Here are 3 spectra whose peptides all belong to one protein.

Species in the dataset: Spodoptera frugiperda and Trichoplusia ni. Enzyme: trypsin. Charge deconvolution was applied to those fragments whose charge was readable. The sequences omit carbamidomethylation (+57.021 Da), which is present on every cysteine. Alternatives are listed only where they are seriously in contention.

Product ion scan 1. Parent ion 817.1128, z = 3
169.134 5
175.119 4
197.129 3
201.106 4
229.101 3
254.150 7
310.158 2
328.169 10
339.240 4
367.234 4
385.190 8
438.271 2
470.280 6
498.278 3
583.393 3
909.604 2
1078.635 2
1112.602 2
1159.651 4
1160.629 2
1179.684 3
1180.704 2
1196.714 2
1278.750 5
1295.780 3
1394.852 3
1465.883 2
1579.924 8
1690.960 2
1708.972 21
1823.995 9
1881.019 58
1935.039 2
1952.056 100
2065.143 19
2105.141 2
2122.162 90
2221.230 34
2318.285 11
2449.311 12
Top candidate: MPVGIAGDENAVVTGELGRPLVVR - confident
Peak assignments:
169.134 5 internal PV-CO
175.119 4 y1
197.129 3 internal PV
201.106 4 a2
229.101 3 b2
254.150 7 internal PVG
310.158 2 b3-H2O
328.169 10 b3
339.240 4 unknown
367.234 4 internal PVGI
385.190 8 b4
438.271 2 internal PVGIA
470.280 6 a5
498.278 3 b5
583.393 3 y5
909.604 2 y8
1078.635 2 y10-NH3
1112.602 2 unknown
1159.651 4 y23++
1160.629 2 unknown
1179.684 3 y11-NH3
1180.704 2 unknown
1196.714 2 y11
1278.750 5 y12-NH3
1295.780 3 y12
1394.852 3 y13
1465.883 2 y14
1579.924 8 y15
1690.960 2 y16-H2O
1708.972 21 y16
1823.995 9 y17
1881.019 58 y18
1935.039 2 y19-NH3
1952.056 100 y19
2065.143 19 y20
2105.141 2 y21-NH3
2122.162 90 y21
2221.230 34 y22
2318.285 11 y23
2449.311 12 precursor

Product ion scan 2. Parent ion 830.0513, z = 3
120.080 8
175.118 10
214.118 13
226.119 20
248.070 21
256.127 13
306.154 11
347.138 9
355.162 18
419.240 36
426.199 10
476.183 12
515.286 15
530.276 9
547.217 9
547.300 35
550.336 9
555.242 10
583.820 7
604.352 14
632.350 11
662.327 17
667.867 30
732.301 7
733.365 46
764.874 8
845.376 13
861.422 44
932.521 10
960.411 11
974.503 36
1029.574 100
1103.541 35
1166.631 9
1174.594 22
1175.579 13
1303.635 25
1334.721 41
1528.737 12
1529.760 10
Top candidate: SCVEAGQLDPQEAELQADQPFR - confident
Peak assignments:
120.080 8 Imm-F
175.118 10 y1
214.118 13 unknown
226.119 20 internal PQ
248.070 21 b2
256.127 13 unknown
306.154 11 unknown
347.138 9 b3
355.162 18 internal PQE
419.240 36 y3
426.199 10 internal PQEA
476.183 12 b4
515.286 15 unknown
530.276 9 y4-NH3
547.217 9 b5
547.300 35 y4
550.336 9 unknown
555.242 10 internal PQEAE
583.820 7 unknown
604.352 14 unknown
632.350 11 unknown
662.327 17 y5
667.867 30 unknown
732.301 7 b7
733.365 46 y6
764.874 8 y13++
845.376 13 b8
861.422 44 y7
932.521 10 unknown
960.411 11 b9
974.503 36 y8
1029.574 100 unknown
1103.541 35 y9
1166.631 9 unknown
1174.594 22 y10
1175.579 13 unknown
1303.635 25 y11
1334.721 41 unknown
1528.737 12 y13
1529.760 10 unknown

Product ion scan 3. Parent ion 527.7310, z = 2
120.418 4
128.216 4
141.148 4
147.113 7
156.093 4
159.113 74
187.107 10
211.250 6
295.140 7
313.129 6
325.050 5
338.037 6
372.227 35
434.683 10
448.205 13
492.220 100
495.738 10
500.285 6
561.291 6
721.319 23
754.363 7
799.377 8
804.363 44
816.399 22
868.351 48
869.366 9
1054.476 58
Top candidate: SVM[Oxidation]CLEGDK - confident
Peak assignments:
120.418 4 unknown
128.216 4 unknown
141.148 4 unknown
147.113 7 y1
156.093 4 unknown
159.113 74 a2
187.107 10 b2
211.250 6 unknown
295.140 7 unknown
313.129 6 unknown
325.050 5 unknown
338.037 6 unknown
372.227 35 unknown
434.683 10 y7++
448.205 13 y4
492.220 100 unknown
495.738 10 unknown
500.285 6 unknown
561.291 6 y5
721.319 23 y6
754.363 7 unknown
799.377 8 unknown
804.363 44 y7-CH4SO
816.399 22 unknown
868.351 48 y7
869.366 9 unknown
1054.476 58 unknown

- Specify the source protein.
  Hemolin (LOC113507179, A0A7E5WY89, Trichoplusia ni).